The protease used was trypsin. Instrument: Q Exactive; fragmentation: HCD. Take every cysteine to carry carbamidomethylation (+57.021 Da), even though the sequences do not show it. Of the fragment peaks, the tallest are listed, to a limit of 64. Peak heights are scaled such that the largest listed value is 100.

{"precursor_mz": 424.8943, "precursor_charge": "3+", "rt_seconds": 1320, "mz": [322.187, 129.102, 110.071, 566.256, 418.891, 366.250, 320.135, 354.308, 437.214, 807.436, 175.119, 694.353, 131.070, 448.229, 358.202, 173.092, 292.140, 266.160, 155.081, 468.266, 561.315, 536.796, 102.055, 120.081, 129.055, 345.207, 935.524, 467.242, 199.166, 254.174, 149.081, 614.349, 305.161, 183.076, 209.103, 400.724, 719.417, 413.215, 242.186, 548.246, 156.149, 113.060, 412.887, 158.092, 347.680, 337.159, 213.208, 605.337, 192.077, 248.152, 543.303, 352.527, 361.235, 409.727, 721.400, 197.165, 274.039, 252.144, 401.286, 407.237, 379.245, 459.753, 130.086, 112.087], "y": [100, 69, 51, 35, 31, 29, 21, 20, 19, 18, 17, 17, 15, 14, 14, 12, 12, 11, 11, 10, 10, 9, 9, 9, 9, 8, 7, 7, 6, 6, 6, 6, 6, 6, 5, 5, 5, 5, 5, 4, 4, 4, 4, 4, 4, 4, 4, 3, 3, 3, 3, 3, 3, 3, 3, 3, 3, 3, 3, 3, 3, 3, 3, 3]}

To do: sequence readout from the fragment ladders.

A neutral mass of 1271.661 Da follows from the precursor at m/z 424.8943 with charge 3+.

y ions, from the C-terminus, starting at water plus a proton (19.018):
y1 175.119: +156.101 = R
y2 322.187: +147.068 = F
y3 437.214: +115.027 = D
y4 566.256: +129.042 = E
y5 694.353: +128.097 = K
y6 807.436: +113.083 = L/I
y7 935.524: +128.088 = K
From the final y ion to the whole peptide (MH+): 337.14 = a gap that this step does not resolve

Partial sequence: <gap 337.14>KLKEDFR. L = Leu or Ile.

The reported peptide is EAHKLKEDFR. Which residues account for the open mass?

EAH accounts for the 337.14 gap (calc. 337.139).
Whole peptide: calculated 1271.662 Da, measured 1271.661.

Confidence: 99%
Annotated peaks:
175.12,y1
322.19,y2
437.21,y3
566.26,y4
694.35,y5
347.68,y5++
807.44,y6
935.52,y7
468.27,y7++
536.80,y8++
358.20,y8+++
158.09,y1-NH3
305.16,y2-NH3
548.25,y4-H2O
459.75,y7-NH3++
183.08,b2-H2O
320.14,b3-H2O
448.23,b4-H2O
561.32,b5-H2O
345.21,b6-H2O++
409.73,b7-H2O++
467.24,b8-H2O++
102.06,a1
173.09,a2
418.89,precursor-H2O+++
209.10,int(AH)
242.19,int(KL)
266.16,int(HK)
379.25,int(HKL)
110.07,imm. H
112.09,imm. R-NH3
120.08,imm. F